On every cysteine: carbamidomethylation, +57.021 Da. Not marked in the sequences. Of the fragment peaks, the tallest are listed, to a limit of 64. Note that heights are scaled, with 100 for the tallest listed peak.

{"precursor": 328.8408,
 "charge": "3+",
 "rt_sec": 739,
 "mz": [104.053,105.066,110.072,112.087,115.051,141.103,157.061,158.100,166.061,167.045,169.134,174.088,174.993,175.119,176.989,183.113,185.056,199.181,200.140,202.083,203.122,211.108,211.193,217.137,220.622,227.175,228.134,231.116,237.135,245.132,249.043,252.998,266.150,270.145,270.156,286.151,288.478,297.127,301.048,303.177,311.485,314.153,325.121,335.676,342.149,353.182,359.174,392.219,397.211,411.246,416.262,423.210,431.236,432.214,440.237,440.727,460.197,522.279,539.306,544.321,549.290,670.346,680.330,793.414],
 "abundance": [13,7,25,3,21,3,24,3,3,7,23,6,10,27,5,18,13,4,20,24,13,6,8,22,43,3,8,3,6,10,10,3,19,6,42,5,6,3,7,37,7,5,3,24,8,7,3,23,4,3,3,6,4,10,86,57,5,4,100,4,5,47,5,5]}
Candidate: SNLMVHQR
Confidence: 0.99
Close rivals: none close
Molecular formula: C40H69N15O12S | Monoisotopic mass: 983.4971 Da | Mass error: +3.5 ppm | Matched intensity: 71% | Bonds covered: 6 of 7 | Source protein: Zinc finger protein 268 (ZNF268, Q14587) | Protein positions: 429-436 | Protein's organism: Homo sapiens
What each peak is: 175.119 -> y1; 303.177 -> y2; 440.237 -> y3; 220.622 -> y3^2+; 539.306 -> y4; 270.156 -> y4^2+; 670.346 -> y5; 335.676 -> y5^2+; 392.219 -> y6^2+; 202.083 -> b2; 286.151 -> y2-17; 423.210 -> y3-17; 522.279 -> y4-17; 440.727 -> y7-17^2+; 185.056 -> b2-17; 174.088 -> a2; 200.140 -> internal NL-28; 203.122 -> internal MV-28; 217.137 -> internal LM-28; 228.134 -> internal NL; 231.116 -> internal MV; 237.135 -> internal VH; 245.132 -> internal LM; 359.174 -> internal NLM; 104.053 -> immonium M; 110.072 -> immonium H; 112.087 -> immonium R-17

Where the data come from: Derived from Homo sapiens. Sample conditions: strain: U2OS; material: cells; method: Q Exactive HF; fraction: F4. The proteins were cleaved with trypsin. Frag. method: HCD.